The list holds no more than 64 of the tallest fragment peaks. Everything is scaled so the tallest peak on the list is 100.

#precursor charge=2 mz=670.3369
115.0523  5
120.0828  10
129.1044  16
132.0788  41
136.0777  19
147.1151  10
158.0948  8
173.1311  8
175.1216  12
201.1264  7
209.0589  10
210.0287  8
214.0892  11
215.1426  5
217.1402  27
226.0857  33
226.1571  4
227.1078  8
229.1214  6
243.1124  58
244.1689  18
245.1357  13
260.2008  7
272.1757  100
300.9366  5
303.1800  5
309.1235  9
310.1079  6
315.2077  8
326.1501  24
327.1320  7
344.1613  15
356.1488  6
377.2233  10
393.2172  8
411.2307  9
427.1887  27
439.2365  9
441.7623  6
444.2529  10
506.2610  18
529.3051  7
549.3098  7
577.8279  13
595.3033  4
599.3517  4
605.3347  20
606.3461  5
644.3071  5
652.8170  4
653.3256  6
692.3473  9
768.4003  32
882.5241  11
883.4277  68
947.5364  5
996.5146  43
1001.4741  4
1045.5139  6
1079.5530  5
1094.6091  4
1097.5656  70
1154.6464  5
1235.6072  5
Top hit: NQTIDYVETTR (0.99)
Modifications: none
Chemical formula: C56H90N16O22
Calculated mass: 1338.6416 Da
Share of listed intensity explained: 48%
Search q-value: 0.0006
Fragment annotation: 175.1216 [y1], 377.2233 [y3], 506.2610 [y4], 605.3347 [y5], 768.4003 [y6], 883.4277 [y7], 996.5146 [y8], 1097.5656 [y9], 243.1124 [b2], 344.1613 [b3], 158.0948 [y1-NH3], 1079.5530 [y9-H2O], 226.0857 [b2-NH3], 326.1501 [b3-H2O], 327.1320 [b3-NH3], 439.2365 [b4-H2O], 201.1264 [int ID-CO], 215.1426 [int TI], 229.1214 [int ID], 136.0777 [Imm-Y]

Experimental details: Sample details: material: bacterial cells; medium: meat simulation medium; time: exponential growth phase. The proteins were cleaved with trypsin. Peptides were fragmented with HCD and the spectra were recorded on Q Exactive HF-X.